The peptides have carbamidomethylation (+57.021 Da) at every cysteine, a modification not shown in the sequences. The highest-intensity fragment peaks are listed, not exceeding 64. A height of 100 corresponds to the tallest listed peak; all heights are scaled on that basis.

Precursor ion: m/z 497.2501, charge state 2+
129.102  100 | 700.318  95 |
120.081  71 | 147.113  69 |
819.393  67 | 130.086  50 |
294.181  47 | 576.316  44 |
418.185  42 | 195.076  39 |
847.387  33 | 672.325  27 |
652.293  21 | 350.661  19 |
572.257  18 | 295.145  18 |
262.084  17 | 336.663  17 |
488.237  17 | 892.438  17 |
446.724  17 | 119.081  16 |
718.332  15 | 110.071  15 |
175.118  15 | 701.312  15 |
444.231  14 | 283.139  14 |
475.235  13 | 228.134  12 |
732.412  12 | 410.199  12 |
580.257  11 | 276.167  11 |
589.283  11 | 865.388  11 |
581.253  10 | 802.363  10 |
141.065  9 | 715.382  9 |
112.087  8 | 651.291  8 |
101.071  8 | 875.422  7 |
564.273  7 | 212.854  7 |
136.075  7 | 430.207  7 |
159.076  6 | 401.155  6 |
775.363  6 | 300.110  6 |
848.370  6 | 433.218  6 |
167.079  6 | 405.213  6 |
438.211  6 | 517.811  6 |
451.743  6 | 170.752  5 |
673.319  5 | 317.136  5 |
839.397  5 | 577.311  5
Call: TCRPGQFK
Assignment confidence: 0.99
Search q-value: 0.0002 | Protein match: Low-density lipoprotein receptor-related protein 2 (Lrp2, A2ARV4) | Organism: Mus musculus | Precursor neutral mass: 992.486 Da
Interpreted peaks: 101.071 (imm(Q)), 112.087 (imm(R-17)), 120.081 (imm(F)), 129.102 (y1-18), 130.086 (y1-17), 147.113 (y1), 262.084 (b2), 276.167 (y2-18), 283.139 (int. PGQ), 294.181 (y2), 317.136 (int. CR), 350.661 (b6^2+), 401.155 (b3-17), 405.213 (y3-17), 418.185 (b3), 430.207 (int. PGQF), 438.211 (y7-17^2+), 446.724 (y7^2+), 488.237 (parent-18^2+), 572.257 (b5), 576.316 (y5), 672.325 (a6), 700.318 (b6), 715.382 (y6-17), 732.412 (y6), 819.393 (a7), 847.387 (b7), 875.422 (y7-17), 892.438 (y7)

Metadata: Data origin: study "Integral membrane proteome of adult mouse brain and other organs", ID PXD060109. Derived from Mus musculus. Sample details: genotype: wild type; material: kidney; extract: integral membrane fraction (carbonate-extracted); time: adult. The digestion used trypsin.